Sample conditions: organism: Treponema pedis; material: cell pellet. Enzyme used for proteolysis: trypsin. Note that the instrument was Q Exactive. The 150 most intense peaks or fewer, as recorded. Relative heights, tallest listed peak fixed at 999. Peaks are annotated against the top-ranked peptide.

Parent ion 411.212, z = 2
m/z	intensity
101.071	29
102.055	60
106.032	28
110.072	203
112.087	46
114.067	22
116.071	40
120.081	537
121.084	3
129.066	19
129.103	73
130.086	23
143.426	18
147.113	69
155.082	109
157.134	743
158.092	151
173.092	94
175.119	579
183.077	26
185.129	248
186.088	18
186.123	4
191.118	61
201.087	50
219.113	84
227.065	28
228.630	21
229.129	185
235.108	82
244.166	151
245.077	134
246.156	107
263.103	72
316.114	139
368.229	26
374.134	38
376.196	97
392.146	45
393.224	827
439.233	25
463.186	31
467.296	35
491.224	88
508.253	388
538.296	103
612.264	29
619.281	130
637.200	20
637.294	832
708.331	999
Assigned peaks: 175.119: y1, 246.156: y2, 393.224: y3, 508.253: y4, 637.294: y5, 708.331: y6, 185.129: b2, 158.092: y1-NH3, 229.129: y2-NH3, 376.196: y3-NH3, 491.224: y4-NH3, 619.281: y5-H2O, 157.134: a2, 173.092: int(AE-CO), 183.077: int(AE-H2O), 191.118: int(FA-CO), 201.087: int(AE), 219.113: int(FA), 227.065: int(ED-H2O), 235.108: int(DF-CO), 245.077: int(ED), 263.103: int(DF), 316.114: int(AED), 374.134: int(EDF-H2O), 392.146: int(EDF), 463.186: int(AEDF), 102.055: immonium E, 112.087: immonium R-NH3, 120.081: immonium F, 121.084: immonium F M+1
Candidate: LAEDFAR [very high, 99%]
Calculated mass: 820.4079 Da; Bond coverage: 6 of 6; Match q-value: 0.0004; Protein match: Treponemal membrane protein (TPE_0312, S5ZXV9); Measured neutral mass: 820.409 Da